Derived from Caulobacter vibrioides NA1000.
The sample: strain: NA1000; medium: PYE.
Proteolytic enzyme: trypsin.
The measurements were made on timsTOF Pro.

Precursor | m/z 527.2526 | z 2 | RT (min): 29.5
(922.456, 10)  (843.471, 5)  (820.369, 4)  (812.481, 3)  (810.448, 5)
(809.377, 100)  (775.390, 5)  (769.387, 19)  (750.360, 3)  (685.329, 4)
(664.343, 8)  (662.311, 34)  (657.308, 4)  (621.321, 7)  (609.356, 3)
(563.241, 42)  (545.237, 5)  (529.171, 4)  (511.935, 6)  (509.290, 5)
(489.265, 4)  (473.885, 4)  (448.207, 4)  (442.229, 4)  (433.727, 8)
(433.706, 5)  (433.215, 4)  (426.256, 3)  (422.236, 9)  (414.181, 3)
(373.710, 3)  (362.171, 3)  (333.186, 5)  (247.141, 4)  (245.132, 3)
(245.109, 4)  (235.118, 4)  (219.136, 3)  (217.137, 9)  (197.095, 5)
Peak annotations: a2 at 217.14; b2 at 245.13; internal FV at 247.14; y3 at 333.19; internal FVD at 362.17; y4 at 448.21; y5-H2O at 545.24; y5 at 563.24; y6 at 662.31; y7 at 809.38; y8 at 922.46
Rank 1: MIFVDDASR
Estimated probability: 99%
Formula: C45H72N12O15S
Monoisotopic mass: 1052.4961 Da
Matched intensity: 60%
Bonds covered: 6 of 8
Taxon: Caulobacter vibrioides
Measured neutral mass: 1052.491 Da
Order not shown by the fragments: A7-R9